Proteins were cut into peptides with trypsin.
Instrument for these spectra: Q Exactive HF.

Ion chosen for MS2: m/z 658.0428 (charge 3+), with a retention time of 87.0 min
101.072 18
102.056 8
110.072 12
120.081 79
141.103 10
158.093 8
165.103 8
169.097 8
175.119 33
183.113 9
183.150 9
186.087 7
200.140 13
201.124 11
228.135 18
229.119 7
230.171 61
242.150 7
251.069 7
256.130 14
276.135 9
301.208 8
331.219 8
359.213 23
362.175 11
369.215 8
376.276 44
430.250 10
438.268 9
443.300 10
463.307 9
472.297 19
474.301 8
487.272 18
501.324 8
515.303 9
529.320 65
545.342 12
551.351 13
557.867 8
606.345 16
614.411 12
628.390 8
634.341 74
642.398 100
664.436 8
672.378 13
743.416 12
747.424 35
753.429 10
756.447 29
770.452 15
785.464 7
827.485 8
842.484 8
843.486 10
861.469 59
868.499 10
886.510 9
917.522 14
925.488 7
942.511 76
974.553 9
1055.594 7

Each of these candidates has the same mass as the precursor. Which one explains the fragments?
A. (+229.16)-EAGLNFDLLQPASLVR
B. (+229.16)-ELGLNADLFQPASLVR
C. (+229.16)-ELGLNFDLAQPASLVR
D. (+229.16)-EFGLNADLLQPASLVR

Option B, (+229.16)-ELGLNADLFQPASLVR. The b and y ions that match come to 10 for A, 13 for B, 9 for C and 7 for D.

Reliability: secure, 99%
Annotated peaks:
- 642.398: b4
- 120.081: imm F
- 942.511: b7
- 529.320: b3
- 230.171: tag ion
- 175.119: y1
- 756.447: b5
- 359.213: b1
- 472.297: b2
- 228.135: internal-LN
- 101.072: imm Q
- 770.452: y7
- 256.130: internal-PAS
- 917.522: y8
- 200.140: internal-LN-CO
- 545.342: y5
- 614.411: a4
- 201.124: internal-SL
- 141.103: internal-PA-CO
- 753.429: y7-NH3
- 276.135: internal-FQ
- 183.113: internal-SL-H2O
- 331.219: a1
- 169.097: internal-PA
- 102.056: imm E
- 369.215: internal-PASL
- 158.093: y1-NH3
- 827.485: b6
- 474.301: y4
- 501.324: a3
- 229.119: internal-DL
- 186.087: internal-NA
- 925.488: b7-NH3
- 1055.594: b8